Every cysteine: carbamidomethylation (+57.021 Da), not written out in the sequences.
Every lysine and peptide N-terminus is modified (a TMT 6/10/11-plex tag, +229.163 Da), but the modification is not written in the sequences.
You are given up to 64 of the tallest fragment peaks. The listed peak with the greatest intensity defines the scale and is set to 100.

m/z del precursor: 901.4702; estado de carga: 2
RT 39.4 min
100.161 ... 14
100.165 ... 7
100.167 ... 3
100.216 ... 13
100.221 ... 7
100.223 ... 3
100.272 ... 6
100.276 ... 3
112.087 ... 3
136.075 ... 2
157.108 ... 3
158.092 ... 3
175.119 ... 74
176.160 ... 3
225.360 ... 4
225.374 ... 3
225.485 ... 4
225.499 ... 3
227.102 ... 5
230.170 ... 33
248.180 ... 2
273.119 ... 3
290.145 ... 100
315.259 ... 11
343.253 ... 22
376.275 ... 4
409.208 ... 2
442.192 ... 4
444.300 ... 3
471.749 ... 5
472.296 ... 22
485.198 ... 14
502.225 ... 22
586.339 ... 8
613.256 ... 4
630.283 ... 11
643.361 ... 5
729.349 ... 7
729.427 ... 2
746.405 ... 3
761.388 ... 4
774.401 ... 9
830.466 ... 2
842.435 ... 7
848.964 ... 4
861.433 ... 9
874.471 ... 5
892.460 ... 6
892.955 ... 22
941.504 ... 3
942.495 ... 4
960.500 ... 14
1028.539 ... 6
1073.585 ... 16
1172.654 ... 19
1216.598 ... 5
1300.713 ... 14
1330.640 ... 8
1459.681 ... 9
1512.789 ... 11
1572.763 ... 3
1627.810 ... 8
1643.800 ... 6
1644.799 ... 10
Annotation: y1 +R 175.119; y2 +D 290.145; y4 +PD 502.225; y5 +Q 630.283; y6 +V 729.349; y7 +L 842.435; y8 +V 941.504; y9 +S 1028.539; y11 +GM 1216.598; y12 +N 1330.640; y13 +E 1459.681; b1 +L 343.253; b2 +E 472.296; b3 +N 586.339; b4 +G 643.361; b5 +M 774.401; b6 +S 861.433; b7 +V 960.500; b8 +L 1073.585; b9 +V 1172.654; b10 +Q 1300.713; b12 +PD 1512.789; b13 +D 1627.810; y1-H2O 157.108; y1-NH3 158.092; y2-NH3 273.119; y4-NH3 485.198; y5-NH3 613.256; b7-H2O 942.495; a1 315.259; a2 444.300; a5 746.405; p-H2O^2+ 892.460; p-NH3^2+ 892.955; immonium R-NH3 112.087; intact tag 230.170
Best hit: LENGMSVLVQPDDR (confident)
Modified residues: only the fixed ones | Error: +0.9 ppm | Intensity explained: 80%

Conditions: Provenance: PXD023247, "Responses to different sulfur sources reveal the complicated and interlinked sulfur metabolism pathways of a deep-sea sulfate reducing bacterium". Organism: Oceanidesulfovibrio marinus. A sulfate-reducing bacterium isolated from deep-sea cold seep sediment was grown in sulfate-reducing medium with different added sulfur sources (sulfate, thiosulfate, sulfite, sulfide) or incubated in situ at a cold seep versus the laboratory, and its proteome was compared by TMT-labelled quantitative proteomics. The runs are high-pH reverse-phase fractions of a pooled TMT-labelled peptide mixture. Sample conditions: run type: fraction series; strain: CS1; material: cells. The protease used was trypsin. Instrument = Q Exactive Plus; fragmentation = HCD.